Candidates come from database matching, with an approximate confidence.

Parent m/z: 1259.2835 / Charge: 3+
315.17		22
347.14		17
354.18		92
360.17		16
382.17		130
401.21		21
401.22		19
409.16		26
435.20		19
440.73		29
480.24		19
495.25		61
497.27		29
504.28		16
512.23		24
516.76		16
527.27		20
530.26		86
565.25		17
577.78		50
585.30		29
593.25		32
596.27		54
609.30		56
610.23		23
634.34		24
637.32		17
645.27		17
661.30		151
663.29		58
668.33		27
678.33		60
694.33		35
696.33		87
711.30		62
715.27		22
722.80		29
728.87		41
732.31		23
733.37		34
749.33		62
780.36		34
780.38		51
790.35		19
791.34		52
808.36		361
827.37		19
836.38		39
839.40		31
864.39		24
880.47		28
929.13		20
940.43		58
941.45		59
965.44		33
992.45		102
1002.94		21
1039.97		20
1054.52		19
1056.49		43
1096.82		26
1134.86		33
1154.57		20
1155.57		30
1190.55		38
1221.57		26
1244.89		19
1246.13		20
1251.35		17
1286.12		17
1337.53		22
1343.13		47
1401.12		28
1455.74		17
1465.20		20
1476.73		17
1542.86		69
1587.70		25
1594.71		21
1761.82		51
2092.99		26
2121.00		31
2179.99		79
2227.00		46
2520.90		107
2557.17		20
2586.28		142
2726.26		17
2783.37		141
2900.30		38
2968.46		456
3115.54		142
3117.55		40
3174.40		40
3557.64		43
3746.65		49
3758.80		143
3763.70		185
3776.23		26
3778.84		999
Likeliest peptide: SKNAEMFPSPTPPLVSPTAVIEEENDDSVREFSR
ID confidence: highly likely, 90%
Other contenders: none close
Elemental formula: C163H255N43O58S; Calculated mass: 3774.8047 Da; Error: +6.3 ppm; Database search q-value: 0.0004; Protein match: Protein SRL3 (SRL3, P36167); Species: Saccharomyces cerevisiae; Precursor neutral mass: 3774.829 Da; Order taken from the database: S1-A4, P8-S9, P10-T11, P12-V15, P17-D27, S28-R34
Matched peaks: 401.22 (b4) | 440.73 (y7++) | 530.26 (b5) | 661.30 (b6) | 780.38 (a7) | 790.35 (b7-H2O) | 791.34 (b7-NH3) | 808.36 (b7) | 880.47 (y7) | 992.45 (b9) | 1190.55 (b11) | 2092.99 (y18) | 2179.99 (y19) | 2586.28 (y23) | 2968.46 (y27) | 3115.54 (y28)

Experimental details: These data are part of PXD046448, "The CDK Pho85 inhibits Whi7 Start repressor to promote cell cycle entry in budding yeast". Taxonomy: Saccharomyces cerevisiae. Recorded for this sample: genotype: wild type. Proteins were proteolysed with trypsin.